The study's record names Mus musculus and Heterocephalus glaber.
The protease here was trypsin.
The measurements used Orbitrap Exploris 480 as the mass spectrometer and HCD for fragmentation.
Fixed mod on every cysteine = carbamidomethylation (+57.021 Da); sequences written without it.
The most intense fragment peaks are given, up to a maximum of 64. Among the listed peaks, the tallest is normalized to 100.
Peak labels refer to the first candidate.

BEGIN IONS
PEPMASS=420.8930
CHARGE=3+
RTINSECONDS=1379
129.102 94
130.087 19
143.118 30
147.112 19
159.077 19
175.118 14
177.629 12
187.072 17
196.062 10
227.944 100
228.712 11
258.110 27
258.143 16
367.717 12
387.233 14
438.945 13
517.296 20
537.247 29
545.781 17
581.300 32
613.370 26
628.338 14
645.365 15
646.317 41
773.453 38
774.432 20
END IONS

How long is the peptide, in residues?
Residue count: 11.

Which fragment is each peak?
129.10  y1-H2O
773.45  y6
581.30  y10++
143.12  a2
258.11  internal ADA
517.30  y4
130.09  y1-NH3
147.11  y1
545.78  y9++
258.14  a3
645.37  y5
628.34  y5-NH3
387.23  y6++

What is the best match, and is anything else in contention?
VADAMKQLQEK
Certainty: 0.99

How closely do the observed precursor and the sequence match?
Calculation gives m/z 420.8921, hence an error of +2.2 ppm.

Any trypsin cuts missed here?
Cleavage was missed after K6, for a total of 1.